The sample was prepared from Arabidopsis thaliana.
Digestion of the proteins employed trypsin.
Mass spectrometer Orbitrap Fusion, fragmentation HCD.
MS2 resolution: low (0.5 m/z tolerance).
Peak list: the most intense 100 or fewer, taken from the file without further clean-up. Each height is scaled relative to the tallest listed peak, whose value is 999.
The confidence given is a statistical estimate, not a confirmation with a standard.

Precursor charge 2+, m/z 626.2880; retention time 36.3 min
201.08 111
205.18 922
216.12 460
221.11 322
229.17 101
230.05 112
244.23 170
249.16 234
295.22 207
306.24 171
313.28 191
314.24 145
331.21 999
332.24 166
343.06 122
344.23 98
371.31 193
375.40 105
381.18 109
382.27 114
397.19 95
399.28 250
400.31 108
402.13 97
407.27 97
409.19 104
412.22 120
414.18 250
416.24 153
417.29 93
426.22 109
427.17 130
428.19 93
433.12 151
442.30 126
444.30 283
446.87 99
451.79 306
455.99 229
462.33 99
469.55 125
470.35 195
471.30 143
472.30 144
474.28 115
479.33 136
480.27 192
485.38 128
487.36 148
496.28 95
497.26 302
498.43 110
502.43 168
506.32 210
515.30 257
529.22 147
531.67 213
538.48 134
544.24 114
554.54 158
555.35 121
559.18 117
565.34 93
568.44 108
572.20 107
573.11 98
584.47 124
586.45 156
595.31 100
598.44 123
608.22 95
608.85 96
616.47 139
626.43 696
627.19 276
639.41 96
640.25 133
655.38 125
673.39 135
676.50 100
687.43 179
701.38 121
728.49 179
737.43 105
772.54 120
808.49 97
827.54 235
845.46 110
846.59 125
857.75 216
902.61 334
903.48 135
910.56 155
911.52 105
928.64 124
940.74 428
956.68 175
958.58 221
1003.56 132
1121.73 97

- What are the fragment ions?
  y2 +SV	205.18
y3 +T	306.24
y4 +T	407.27
y6 +GT	565.34
y8 +GD	737.43
y9 +A	808.49
b2 +TN	216.12
b3 +D	331.21
b4 +L	444.30
b5 +A	515.30
b7 +GD	687.43
b9 +GT	845.46
b4-H2O	426.22
b4-NH3	427.17
b5-H2O	497.26
a4	416.24
b5-H2O isotope	498.43

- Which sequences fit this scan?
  {"TNDLAGDGTTTSV": 0.99}

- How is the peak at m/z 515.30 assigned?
  The ion observed at m/z 515.30 is b5. It represents the first 5 residues (TNDLA), charge 1+.

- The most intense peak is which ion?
  You are looking at b3 at m/z 331.21, which corresponds to the first 3 residues (TND), charge 1+.

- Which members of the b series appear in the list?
  b2, b3, b4, b5, b7 and b9.